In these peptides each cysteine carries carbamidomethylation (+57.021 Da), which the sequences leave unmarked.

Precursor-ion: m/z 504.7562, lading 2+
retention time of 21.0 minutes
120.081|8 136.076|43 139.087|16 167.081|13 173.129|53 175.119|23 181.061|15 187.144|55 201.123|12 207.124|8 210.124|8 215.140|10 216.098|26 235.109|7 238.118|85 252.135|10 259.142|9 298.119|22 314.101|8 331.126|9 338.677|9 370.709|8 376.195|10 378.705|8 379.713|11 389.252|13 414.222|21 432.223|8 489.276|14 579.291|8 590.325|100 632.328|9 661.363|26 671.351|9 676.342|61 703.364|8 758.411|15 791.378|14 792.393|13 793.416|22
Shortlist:
1. AAYAVVDDGK	60%
Observed mass: 1007.498 Da
Fragment annotation:
- y6, 632.33
- y7, 703.36
- immonium Y, 136.08

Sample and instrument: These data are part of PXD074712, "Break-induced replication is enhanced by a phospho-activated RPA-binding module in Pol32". Species in the dataset: Escherichia coli and Saccharomyces cerevisiae. Conditions of this sample: material: recombinant Trx-Pol32 RBM (aa 248-264) fusion protein expressed in E. coli; treatment: in vitro kinase reaction with TAP-tagged Cdc5. The enzyme used for digestion was trypsin. These are HCD spectra acquired on Orbitrap Exploris 480.